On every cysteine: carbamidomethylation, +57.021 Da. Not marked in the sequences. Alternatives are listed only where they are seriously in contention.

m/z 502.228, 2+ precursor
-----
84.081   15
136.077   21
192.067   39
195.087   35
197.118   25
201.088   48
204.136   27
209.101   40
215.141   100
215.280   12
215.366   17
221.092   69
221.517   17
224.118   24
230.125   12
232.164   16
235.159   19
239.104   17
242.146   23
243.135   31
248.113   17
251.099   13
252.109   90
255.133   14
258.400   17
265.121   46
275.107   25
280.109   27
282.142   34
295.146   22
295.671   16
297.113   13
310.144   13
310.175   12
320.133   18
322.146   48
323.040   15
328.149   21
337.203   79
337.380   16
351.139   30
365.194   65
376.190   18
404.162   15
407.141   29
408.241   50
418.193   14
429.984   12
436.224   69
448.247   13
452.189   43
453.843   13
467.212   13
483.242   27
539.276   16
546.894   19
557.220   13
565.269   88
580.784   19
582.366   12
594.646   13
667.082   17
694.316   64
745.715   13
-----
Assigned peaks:
y3	310.144
b4	365.194
b5	436.224
b6	565.269
b7	694.316
Y immonium	136.077
Match: IGGHAEEYGA [weak]
Precursor neutral mass: 1002.441 Da

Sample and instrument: Experimental condition: extract: tryptic peptide digest. Protease for the digest: trypsin. Which instrument? timsTOF HT.